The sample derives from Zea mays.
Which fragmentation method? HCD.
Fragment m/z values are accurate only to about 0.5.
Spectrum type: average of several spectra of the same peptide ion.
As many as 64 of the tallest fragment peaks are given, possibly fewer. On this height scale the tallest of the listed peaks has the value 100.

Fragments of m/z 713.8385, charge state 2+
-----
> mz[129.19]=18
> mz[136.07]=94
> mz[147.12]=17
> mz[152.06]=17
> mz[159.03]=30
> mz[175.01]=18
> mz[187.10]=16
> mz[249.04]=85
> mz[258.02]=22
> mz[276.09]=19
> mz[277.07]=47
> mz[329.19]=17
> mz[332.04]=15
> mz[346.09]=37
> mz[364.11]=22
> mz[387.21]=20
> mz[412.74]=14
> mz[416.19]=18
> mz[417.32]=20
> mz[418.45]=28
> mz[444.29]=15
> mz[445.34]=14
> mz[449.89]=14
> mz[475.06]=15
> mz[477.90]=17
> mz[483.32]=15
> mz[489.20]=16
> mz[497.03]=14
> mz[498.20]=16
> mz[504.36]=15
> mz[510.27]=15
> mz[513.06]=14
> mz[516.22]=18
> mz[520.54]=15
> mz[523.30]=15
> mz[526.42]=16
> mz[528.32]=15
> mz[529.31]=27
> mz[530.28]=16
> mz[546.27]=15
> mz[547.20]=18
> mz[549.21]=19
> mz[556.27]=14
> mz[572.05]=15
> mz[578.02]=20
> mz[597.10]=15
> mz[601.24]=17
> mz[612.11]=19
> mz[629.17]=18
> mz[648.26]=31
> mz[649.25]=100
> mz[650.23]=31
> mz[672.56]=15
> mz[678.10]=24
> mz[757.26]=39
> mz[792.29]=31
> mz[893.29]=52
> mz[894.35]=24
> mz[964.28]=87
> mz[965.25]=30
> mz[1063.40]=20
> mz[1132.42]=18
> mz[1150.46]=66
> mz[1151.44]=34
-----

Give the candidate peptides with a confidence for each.
LYSVATNGSEEEK (99%)

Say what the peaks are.
imm. Y at 136.07 | y1 at 147.12 | a2 at 249.04 | y2-H2O at 258.02 | y2 at 276.09 | b2 at 277.07 | b3-H2O at 346.09 | b3 at 364.11 | b5-H2O at 516.22 | y6 at 678.10 | y7 at 792.29 | y8 at 893.29 | y8 M+1 at 894.35 | y9 at 964.28 | y9 M+1 at 965.25 | y10 at 1063.40 | y11-H2O at 1132.42 | y11 at 1150.46